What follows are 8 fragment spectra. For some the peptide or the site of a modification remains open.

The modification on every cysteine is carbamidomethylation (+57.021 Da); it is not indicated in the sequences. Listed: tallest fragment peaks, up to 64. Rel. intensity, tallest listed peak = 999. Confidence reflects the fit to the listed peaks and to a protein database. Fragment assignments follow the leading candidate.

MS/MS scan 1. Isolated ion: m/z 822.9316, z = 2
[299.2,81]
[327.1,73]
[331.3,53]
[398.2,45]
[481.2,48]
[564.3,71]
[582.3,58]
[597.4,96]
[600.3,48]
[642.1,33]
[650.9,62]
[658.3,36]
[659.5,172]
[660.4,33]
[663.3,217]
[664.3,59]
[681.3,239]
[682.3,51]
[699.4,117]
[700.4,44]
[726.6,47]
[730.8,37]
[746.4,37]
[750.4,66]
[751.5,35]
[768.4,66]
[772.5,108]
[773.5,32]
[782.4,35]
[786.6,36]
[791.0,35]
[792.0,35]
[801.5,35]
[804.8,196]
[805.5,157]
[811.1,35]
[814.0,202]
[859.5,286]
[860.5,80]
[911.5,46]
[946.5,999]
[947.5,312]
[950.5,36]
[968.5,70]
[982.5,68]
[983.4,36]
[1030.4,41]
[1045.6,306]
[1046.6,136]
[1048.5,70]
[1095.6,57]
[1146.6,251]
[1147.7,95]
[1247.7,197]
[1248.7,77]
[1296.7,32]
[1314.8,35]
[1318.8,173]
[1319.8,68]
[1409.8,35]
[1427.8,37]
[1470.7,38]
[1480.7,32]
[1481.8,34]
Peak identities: [(331.3, "y_3"), (659.5, "y_6"), (772.5, "y_7"), (859.5, "y_8"), (946.5, "y_9"), (1045.6, "y_10"), (1146.6, "y_11"), (1247.7, "y_12"), (1318.8, "y_13"), (327.1, "b_2"), (398.2, "b_3"), (600.3, "b_5"), (699.4, "b_6"), (1427.8, "b_13"), (481.2, "b_4-H2O"), (582.3, "b_5-H2O"), (681.3, "b_6-H2O"), (768.4, "b_7-H2O"), (968.5, "b_9-H2O"), (1296.7, "b_12-H2O"), (1409.8, "b_13-H2O"), (1480.7, "b_14-H2O"), (299.2, "a_2"), (1470.7, "a_14"), (814.0, "parent-H2O 2+"), (660.4, "y_6 iso1"), (700.4, "b_6 iso1"), (773.5, "y_7 iso1"), (860.5, "y_8 iso1"), (947.5, "y_9 iso1"), (1046.6, "y_10 iso1"), (1147.7, "y_11 iso1"), (1248.7, "y_12 iso1"), (1319.8, "y_13 iso1")]
Putative IDs: {"YYATTVSSLNDVLAK": "99%"}

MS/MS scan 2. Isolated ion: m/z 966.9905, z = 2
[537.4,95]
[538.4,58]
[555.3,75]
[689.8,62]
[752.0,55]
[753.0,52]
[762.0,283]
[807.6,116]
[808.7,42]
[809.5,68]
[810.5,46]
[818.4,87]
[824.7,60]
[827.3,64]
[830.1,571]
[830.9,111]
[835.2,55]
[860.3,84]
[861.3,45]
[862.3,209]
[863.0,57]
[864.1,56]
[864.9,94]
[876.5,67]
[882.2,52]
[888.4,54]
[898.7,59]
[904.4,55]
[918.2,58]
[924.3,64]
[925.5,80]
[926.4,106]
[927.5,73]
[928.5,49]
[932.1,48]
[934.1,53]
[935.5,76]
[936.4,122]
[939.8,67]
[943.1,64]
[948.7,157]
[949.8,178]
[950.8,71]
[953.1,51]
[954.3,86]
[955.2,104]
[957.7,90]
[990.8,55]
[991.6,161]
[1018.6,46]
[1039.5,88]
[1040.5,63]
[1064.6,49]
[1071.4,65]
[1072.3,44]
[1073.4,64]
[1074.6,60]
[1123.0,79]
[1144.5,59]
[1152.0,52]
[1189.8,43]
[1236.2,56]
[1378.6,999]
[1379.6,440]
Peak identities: [(925.5, "y_7"), (1039.5, "y_8"), (1378.6, "y_11"), (555.3, "b_5"), (537.4, "b_5-H2O"), (876.5, "b_8-H2O"), (991.6, "b_9-NH3"), (1040.5, "y_8 iso1"), (1379.6, "y_11 iso1")]
Putative IDs: {"VQITIPELNPEM(+15.99)DVYR": "60%"}

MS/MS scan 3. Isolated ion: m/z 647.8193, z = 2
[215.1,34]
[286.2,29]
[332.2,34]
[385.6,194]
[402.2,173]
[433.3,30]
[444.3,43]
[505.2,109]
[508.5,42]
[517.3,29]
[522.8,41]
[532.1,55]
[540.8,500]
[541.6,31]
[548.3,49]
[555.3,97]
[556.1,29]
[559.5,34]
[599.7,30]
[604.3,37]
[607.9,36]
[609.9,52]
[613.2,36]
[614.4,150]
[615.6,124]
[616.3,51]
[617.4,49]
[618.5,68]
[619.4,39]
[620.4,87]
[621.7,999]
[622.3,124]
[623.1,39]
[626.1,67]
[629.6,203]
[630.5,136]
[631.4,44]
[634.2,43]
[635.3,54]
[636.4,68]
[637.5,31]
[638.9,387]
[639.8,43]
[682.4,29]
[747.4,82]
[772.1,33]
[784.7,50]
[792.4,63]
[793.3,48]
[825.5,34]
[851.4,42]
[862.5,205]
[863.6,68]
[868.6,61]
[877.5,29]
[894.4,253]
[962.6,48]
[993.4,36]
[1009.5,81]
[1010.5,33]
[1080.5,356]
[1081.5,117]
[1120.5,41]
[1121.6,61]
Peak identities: [(444.3, "y_4"), (559.5, "y_5"), (747.4, "y_7"), (862.5, "y_8"), (1009.5, "y_9"), (505.2, "y_9 2+"), (1080.5, "y_10"), (540.8, "y_10 2+"), (215.1, "b_2"), (286.2, "b_3"), (433.3, "b_4"), (548.3, "b_5"), (635.3, "b_6"), (851.4, "b_8"), (1120.5, "b_11"), (993.4, "a_10"), (638.9, "parent-H2O 2+"), (863.6, "y_8 iso1"), (1010.5, "y_9 iso1"), (1081.5, "y_10 iso1")]
Putative IDs: {"TIAM(+15.99)DSTDGLVR": "99%"}

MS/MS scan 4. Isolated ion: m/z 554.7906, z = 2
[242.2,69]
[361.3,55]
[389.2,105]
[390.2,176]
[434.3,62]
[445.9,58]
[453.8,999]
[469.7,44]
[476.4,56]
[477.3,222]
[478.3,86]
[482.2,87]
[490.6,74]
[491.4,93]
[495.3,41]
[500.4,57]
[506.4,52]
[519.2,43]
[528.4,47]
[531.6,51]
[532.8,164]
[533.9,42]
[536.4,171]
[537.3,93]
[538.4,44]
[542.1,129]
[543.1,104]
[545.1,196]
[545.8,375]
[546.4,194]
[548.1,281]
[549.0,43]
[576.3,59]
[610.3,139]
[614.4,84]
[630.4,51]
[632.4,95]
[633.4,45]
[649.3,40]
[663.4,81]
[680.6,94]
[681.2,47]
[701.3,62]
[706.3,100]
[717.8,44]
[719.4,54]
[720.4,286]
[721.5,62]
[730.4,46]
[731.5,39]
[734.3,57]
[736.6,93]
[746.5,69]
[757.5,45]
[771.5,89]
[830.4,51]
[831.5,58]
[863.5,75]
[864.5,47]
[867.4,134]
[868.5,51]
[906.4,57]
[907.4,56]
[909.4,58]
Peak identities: [(390.2, "y_4"), (477.3, "y_5"), (576.3, "y_6"), (663.4, "y_7"), (720.4, "y_8"), (867.4, "y_9"), (242.2, "b_3"), (389.2, "b_4"), (632.4, "b_7"), (719.4, "b_8"), (863.5, "b_10"), (614.4, "b_7-H2O"), (701.3, "b_8-H2O"), (361.3, "a_4"), (906.4, "a_11"), (545.8, "parent-H2O 2+"), (478.3, "y_5 iso1"), (633.4, "b_7 iso1"), (721.5, "y_8 iso1"), (864.5, "b_10 iso1"), (868.5, "y_9 iso1")]
Putative IDs: {"GALFGSVSGSAR": "99%"}

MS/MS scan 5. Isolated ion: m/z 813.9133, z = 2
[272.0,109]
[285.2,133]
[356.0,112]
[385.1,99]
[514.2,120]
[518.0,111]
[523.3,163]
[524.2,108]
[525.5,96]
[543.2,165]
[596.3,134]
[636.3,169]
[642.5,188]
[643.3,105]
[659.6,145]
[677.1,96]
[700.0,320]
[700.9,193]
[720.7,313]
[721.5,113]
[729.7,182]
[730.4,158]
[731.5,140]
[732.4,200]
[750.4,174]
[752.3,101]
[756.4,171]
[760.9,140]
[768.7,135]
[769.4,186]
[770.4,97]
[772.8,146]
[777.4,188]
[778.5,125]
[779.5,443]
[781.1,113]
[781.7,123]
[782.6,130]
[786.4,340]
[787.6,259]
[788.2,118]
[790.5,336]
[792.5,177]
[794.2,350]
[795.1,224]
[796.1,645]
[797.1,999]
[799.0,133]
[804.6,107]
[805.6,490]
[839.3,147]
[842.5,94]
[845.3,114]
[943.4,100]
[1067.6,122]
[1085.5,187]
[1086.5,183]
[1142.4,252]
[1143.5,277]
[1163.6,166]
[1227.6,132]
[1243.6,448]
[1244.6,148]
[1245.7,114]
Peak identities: [(730.4, "y_7"), (1085.5, "y_11"), (543.2, "y_11 2+"), (1142.4, "y_12"), (1243.6, "y_13"), (285.2, "b_3"), (792.5, "b_9-H2O"), (514.2, "a_6"), (1244.6, "y_13 iso1")]
Putative IDs: {"AVNVTGPNGSPVQGSSR": "90%"}

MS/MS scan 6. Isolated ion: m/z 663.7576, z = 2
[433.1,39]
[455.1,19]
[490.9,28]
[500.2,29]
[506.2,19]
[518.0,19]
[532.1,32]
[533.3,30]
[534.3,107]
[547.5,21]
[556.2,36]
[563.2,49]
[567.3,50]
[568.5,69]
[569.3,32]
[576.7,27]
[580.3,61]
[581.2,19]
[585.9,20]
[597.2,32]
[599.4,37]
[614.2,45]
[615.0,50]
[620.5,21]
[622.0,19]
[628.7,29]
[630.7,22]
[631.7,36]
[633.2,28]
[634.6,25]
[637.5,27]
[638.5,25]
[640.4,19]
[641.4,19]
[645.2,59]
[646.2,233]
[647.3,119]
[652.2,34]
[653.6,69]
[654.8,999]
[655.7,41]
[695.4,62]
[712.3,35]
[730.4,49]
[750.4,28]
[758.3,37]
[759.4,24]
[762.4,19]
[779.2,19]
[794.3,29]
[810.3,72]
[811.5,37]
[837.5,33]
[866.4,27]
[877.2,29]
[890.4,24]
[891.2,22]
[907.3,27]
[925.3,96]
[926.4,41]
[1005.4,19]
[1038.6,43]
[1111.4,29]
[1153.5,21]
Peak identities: [(433.1, "y_3"), (580.3, "y_4"), (695.4, "y_5"), (810.3, "y_6"), (925.3, "y_7"), (1111.4, "y_9"), (563.2, "y_4-NH3"), (907.3, "y_7-H2O"), (500.2, "b_5-NH3"), (614.2, "b_6-H2O"), (877.2, "b_8-NH3"), (654.8, "parent-H2O 2+"), (581.2, "y_4 iso1"), (811.5, "y_6 iso1"), (926.4, "y_7 iso1")]
Putative IDs: {"QSGEDDDFEER": "99%"}

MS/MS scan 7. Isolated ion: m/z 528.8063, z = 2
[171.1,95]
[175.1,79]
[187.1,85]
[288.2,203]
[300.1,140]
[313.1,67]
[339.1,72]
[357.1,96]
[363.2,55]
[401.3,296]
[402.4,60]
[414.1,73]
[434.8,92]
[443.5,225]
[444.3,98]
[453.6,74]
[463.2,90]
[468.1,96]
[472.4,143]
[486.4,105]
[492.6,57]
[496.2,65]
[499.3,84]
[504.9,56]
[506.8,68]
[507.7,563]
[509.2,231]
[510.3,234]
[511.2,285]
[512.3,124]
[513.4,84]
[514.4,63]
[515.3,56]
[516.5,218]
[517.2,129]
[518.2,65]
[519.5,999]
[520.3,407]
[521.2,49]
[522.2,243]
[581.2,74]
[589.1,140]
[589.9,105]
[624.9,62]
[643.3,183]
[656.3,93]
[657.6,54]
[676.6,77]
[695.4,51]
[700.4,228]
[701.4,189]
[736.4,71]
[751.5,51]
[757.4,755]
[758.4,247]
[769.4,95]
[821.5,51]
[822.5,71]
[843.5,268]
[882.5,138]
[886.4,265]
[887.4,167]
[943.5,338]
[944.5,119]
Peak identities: [(175.1, "y_1"), (288.2, "y_2"), (401.3, "y_3"), (643.3, "y_5"), (700.4, "y_6"), (757.4, "y_7"), (886.4, "y_8"), (943.5, "y_9"), (472.4, "y_9 2+"), (171.1, "b_2"), (300.1, "b_3"), (357.1, "b_4"), (414.1, "b_5"), (656.3, "b_7"), (769.4, "b_8"), (882.5, "b_9"), (339.1, "b_4-H2O"), (509.2, "b_6-H2O"), (751.5, "b_8-H2O"), (499.3, "a_6"), (519.5, "parent-H2O 2+"), (402.4, "y_3 iso1"), (758.4, "y_7 iso1"), (887.4, "y_8 iso1"), (944.5, "y_9 iso1")]
Putative IDs: {"LGEGGLELLR": "99%"}

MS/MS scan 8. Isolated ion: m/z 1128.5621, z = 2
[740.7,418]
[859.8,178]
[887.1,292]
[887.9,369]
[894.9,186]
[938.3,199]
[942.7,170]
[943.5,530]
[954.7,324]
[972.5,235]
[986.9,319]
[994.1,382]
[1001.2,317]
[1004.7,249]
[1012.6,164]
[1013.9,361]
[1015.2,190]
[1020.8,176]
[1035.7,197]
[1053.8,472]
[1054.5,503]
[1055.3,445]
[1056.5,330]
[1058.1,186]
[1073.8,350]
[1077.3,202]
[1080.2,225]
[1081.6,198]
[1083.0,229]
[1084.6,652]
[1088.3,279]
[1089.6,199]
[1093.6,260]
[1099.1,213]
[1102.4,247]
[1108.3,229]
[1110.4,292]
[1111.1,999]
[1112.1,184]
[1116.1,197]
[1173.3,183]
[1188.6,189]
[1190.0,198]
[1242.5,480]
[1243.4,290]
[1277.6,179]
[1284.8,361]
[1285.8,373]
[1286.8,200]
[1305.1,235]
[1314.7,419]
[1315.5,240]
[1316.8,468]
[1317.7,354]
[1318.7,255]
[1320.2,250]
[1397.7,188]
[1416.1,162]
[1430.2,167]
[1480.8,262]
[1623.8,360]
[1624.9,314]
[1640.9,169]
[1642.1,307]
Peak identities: [(1084.6, "y_10"), (1284.8, "y_12"), (1397.7, "y_13"), (1640.9, "y_16"), (986.9, "y_19 2+"), (972.5, "b_10"), (1314.7, "b_14")]
Putative IDs: {"NAVDSEGGEITVAAVHSMELVK": "90%"}

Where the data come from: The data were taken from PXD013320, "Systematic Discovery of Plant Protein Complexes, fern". Species: Ceratopteris richardii. Protease used: trypsin. Data acquired on Orbitrap Fusion. The fragment scans are low resolution (about ±0.5 m/z).